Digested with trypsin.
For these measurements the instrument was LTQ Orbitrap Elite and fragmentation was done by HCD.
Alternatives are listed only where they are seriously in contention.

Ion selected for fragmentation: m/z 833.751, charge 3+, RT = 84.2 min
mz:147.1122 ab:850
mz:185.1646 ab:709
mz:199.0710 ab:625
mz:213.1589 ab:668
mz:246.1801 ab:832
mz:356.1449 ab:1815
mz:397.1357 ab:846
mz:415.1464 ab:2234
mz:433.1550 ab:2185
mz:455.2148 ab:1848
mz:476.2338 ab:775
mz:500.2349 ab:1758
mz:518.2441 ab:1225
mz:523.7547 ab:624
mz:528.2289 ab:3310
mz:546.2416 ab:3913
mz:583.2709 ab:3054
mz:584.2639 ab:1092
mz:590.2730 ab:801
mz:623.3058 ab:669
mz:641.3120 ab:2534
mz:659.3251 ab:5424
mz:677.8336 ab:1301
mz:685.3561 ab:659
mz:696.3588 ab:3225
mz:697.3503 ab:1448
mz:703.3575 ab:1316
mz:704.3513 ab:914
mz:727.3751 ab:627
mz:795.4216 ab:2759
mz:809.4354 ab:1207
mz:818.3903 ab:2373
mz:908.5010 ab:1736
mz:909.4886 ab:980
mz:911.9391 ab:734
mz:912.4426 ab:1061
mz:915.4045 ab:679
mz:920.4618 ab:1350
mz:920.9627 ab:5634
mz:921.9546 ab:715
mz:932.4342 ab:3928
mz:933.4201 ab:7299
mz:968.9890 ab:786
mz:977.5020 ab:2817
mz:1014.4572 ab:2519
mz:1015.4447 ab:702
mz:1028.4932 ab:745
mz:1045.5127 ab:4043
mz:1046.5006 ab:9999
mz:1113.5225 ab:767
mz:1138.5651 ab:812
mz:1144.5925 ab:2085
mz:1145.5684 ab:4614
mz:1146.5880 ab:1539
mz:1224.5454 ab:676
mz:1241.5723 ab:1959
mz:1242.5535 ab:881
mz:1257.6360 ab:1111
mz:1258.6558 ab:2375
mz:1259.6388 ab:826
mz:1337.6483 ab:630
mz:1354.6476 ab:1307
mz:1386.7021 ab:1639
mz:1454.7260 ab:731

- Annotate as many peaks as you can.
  {"y1": 147.11, "y2": 246.18, "y4": 476.23, "y5": 590.27, "y6": 703.36, "y7": 818.39, "y8": 933.42, "y9": 1046.50, "y9²⁺": 523.75, "y10": 1145.57, "y11": 1258.66, "y12": 1386.70, "y16²⁺": 920.96, "y17²⁺": 977.50, "b4": 433.16, "b5": 546.24, "b6": 659.33, "b9": 1014.46, "b10": 1113.52, "b11": 1241.57, "b12": 1354.65, "y6-H2O": 685.36, "y8-H2O": 915.40, "y9-H2O": 1028.49, "y16-H2O²⁺": 911.94, "y16-NH3²⁺": 912.44, "y17-NH3²⁺": 968.99, "b2-H2O": 199.07, "b4-H2O": 415.15, "b5-H2O": 528.23, "b6-H2O": 641.31, "b11-NH3": 1224.55, "b12-NH3": 1337.65, "a5": 518.24, "int(LV-CO)": 185.16, "int(LV)": 213.16, "int(PEE)": 356.14, "int(PEEV)": 455.21, "int(PEEVQ)": 583.27, "int(PEEVQL)": 696.36}

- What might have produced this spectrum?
  ESTDILPEEVQLVLN[Deamidated]DLNDDVK [90%]

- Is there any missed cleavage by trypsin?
  Missed sites: 0.

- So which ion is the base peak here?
  The annotation at m/z 1046.5006 is y9, which stands for the last 9 residues (LNDLNDDVK), charge 1+.

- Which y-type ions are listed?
  y1, y2, y4, y5, y6, y7, y8, y9, y10, y11, y12, y16 and y17.